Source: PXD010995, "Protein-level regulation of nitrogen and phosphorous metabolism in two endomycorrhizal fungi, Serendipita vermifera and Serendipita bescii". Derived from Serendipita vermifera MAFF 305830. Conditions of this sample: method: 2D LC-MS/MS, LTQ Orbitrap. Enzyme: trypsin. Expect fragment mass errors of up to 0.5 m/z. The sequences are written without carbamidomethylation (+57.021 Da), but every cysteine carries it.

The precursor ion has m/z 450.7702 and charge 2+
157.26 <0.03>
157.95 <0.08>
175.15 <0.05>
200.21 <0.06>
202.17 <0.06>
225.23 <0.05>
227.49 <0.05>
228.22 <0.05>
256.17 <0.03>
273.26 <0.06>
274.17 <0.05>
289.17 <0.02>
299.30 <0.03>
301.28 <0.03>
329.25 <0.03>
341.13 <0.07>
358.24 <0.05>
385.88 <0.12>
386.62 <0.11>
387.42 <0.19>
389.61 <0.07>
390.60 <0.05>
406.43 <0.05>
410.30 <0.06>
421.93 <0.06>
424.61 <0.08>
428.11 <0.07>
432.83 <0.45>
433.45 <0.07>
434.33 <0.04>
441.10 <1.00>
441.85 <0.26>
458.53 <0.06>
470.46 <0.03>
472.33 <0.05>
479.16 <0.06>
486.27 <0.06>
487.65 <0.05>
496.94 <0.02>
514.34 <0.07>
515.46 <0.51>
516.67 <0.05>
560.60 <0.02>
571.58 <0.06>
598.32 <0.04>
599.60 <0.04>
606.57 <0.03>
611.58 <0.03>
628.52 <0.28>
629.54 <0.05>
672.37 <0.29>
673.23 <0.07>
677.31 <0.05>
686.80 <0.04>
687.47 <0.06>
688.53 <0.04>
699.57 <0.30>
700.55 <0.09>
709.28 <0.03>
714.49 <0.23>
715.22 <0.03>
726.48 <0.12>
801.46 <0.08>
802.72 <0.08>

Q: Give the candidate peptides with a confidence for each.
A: {"SNALGALVR": 0.99}

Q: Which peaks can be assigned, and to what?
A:
y1+: 175.15
y3+: 387.42
y5+: 515.46
y6+: 628.52
y7+: 699.57
b2+: 202.17
b3+: 273.26
b6+: 514.34
b8+: 726.48
b3-NH3+: 256.17
y6+ 13C: 629.54
y7+ 13C: 700.55

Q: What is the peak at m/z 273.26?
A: The peak at m/z 273.26 is the ion b3+, which here means the first 3 residues (SNA), charge 1+.

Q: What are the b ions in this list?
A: b2, b3, b6 and b8.

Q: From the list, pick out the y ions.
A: y1, y3, y5, y6 and y7.